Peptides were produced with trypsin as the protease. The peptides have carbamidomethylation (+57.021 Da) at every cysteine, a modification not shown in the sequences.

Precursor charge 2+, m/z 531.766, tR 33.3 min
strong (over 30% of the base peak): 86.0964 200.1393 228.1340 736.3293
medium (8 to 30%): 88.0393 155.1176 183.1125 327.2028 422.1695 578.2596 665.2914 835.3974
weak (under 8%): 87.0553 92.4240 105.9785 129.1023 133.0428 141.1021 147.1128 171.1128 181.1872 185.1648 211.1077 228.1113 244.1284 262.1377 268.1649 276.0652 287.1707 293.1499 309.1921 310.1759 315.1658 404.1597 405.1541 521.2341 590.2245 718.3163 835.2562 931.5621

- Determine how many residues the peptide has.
  Number of residues: 10.

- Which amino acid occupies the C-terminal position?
  Lysine, symbol K.

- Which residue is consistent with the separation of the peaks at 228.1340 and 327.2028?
  The separation is 99.0688, consistent with valine (V) at residue mass 99.0684.

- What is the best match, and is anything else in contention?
  NLVASGVCDK 99%

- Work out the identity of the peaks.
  {"a2": 200.1393, "b2": 228.1340, "y7": 736.3293, "L/I immonium": 86.0964, "y8": 835.3974, "y3": 422.1695, "y6": 665.2914, "b3": 327.2028, "D immonium": 88.0393, "y5": 578.2596, "y1-H2O": 129.1023, "internal-CD": 276.0652, "internal-VASG": 315.1658, "a1": 87.0553, "y1": 147.1128, "y7-H2O": 718.3163, "y3-H2O": 404.1597, "b3-H2O": 309.1921, "y2": 262.1377, "C(cam) immonium": 133.0428, "b3-NH3": 310.1759, "y2-H2O": 244.1284, "internal-VA": 171.1128, "b2-NH3": 211.1077, "y4": 521.2341}

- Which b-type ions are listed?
  b2 and b3.